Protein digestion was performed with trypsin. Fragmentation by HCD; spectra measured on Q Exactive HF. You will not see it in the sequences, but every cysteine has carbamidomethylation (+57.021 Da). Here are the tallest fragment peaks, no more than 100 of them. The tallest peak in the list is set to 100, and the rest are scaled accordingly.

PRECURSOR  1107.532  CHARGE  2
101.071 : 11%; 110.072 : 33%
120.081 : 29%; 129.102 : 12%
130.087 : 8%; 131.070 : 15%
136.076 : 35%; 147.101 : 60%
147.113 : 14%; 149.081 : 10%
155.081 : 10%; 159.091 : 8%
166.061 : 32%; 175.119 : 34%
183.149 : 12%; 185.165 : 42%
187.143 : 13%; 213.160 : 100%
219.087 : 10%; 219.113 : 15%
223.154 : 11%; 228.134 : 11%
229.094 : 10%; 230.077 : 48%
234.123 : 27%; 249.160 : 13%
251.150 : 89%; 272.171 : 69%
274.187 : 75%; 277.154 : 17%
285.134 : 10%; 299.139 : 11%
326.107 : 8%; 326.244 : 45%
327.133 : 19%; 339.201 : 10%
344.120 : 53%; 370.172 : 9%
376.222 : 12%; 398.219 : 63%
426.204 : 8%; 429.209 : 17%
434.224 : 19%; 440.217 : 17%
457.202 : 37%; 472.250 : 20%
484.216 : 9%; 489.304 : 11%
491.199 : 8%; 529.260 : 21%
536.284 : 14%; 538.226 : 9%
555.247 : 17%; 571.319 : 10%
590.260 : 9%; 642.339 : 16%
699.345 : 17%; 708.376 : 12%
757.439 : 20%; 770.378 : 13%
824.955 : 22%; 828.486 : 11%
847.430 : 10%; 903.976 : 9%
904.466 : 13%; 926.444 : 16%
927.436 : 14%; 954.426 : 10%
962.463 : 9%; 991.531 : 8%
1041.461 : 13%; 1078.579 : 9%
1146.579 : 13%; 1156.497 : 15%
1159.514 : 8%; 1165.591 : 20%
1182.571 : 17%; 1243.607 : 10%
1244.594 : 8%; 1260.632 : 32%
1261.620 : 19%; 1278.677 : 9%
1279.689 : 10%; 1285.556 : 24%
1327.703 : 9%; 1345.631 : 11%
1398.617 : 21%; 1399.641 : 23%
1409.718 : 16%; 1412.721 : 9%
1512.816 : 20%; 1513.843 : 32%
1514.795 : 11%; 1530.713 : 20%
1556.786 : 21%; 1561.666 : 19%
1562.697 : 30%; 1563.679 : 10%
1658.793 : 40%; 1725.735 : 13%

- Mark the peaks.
  175.119 [y1 +R], 274.187 [y2 +V], 536.284 [y4 +FD], 699.345 [y5 +Y], 770.378 [y6 +A], 1530.713 [y13], 1658.793 [y15 +GA], 230.077 [b2 +DN], 344.120 [b3 +N], 457.202 [b4 +L], 326.107 [b3-18], 429.209 [a4], 228.134 [int VGA], 101.071 [immonium Q], 120.081 [immonium F], 136.076 [immonium Y]

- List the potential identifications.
  DNNLVGAGQYNGQLAYFDVR
Estimated probability: 0.99
Likely interfering peptide: VILYYYLEDDSMHVAEPR, 2+, precursor 1107.04. Ions: 213.160 [b2], 272.171 [y2], 326.244 [b3], 472.250 [y4], 489.304 [b4], 571.319 [y5], 708.376 [y6], 926.444 [y8], 1156.497 [y10]